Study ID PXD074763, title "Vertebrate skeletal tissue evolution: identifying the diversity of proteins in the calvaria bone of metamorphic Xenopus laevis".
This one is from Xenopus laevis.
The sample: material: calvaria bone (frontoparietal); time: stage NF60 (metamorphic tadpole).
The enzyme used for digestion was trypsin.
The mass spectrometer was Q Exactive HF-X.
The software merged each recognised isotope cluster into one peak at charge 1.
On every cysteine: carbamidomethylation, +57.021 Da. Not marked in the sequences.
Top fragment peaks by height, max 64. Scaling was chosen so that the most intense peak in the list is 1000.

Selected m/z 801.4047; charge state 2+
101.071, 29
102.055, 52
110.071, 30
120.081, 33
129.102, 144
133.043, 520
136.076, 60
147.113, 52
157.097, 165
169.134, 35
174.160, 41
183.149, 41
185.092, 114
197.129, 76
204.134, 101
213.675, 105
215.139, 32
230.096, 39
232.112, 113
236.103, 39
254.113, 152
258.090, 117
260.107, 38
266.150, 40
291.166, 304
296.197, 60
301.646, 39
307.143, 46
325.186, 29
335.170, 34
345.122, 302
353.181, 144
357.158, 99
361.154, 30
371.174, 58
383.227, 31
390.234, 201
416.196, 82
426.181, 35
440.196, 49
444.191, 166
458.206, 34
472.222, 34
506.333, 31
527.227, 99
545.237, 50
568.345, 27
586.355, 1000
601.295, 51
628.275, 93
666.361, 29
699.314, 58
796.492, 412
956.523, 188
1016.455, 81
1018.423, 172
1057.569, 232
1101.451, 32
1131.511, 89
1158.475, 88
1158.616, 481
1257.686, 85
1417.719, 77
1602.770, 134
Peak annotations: 147.113: y1 +K; 204.134: y2 +G; 291.166: y3 +S; 390.234: y4 +V; 586.355: y6 +PV; 796.492: y8 +PI; 956.523: y9 +C; 1057.569: y10 +T; 1158.616: y11 +T; 1257.686: y12 +V; 1417.719: y13 +C; 185.092: b2 +SP; 345.122: b3 +C; 444.191: b4 +V; 545.237: b5 +T; 1016.455: b9; 129.102: y1-H2O; 568.345: y6-H2O; 426.181: b4-H2O; 527.227: b5-H2O; 628.275: b6-H2O; 157.097: a2; 416.196: a4; 169.134: int(PV-CO); 197.129: int(PV); 230.096: int(PC-CO); 232.112: int(CV-CO); 258.090: int(PC); 260.107: int(CV); 296.197: int(PVV); 357.158: int(PCV); 361.154: int(CVT); 371.174: int(CPI); 383.227: int(PVVS); 458.206: int(PCVT); 472.222: int(TCPI); 506.333: int(PIPVV); 133.043: immonium C(cam)
Matches: {"SPCVTTCPIPVVSGK": "high"}
Precursor neutral mass: 1600.795 Da | Order taken from the database: S1-P2, P8-I9, P10-V11